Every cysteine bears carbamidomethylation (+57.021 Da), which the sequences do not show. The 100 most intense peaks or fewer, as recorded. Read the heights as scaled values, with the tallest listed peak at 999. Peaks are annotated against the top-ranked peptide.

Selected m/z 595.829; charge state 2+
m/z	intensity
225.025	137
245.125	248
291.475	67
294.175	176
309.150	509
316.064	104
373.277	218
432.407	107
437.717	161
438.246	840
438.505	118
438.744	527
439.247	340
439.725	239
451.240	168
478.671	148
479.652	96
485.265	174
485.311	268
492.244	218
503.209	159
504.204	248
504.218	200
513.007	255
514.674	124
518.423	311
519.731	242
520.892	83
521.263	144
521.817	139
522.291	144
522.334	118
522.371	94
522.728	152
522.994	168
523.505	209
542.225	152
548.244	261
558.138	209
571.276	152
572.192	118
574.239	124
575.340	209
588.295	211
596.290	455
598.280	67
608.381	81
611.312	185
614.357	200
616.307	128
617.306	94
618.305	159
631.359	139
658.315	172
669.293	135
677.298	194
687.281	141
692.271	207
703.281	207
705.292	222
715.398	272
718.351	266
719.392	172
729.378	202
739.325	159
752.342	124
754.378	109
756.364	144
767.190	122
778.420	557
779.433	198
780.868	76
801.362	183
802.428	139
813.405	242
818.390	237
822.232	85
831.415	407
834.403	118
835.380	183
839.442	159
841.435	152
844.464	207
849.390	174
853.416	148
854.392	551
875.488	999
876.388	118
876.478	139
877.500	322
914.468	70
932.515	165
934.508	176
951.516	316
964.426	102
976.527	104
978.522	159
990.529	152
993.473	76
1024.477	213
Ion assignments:
ion	m/z
y3	373.277
y7(2+)	438.246
y7(2+) M+1	438.744
y7(2+) M+2	439.247
y5	631.359
y6	778.420
b7	818.390
y7	875.488
y8	976.527
Best candidate: LTTPFEELIK (0.98)
Modifications: none
Molecular formula: C56H91N11O17
Calculated monoisotopic mass: 1189.6594 Da
Matched intensity: 19%
Backbone bonds with an ion: 5 of 9
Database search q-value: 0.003
Observed mass: 1189.643 Da
Specificity: one end was not made by the enzyme
Order not shown by the fragments: L1-T2, L8-K10

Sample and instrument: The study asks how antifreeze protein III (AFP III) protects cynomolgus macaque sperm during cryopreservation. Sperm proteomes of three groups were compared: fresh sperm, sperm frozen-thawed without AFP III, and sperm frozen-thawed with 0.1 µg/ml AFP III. Recorded for this sample: organism: Macaca fascicularis; material: sperm. The digestion used trypsin. Instrument of acquisition: timsTOF Pro.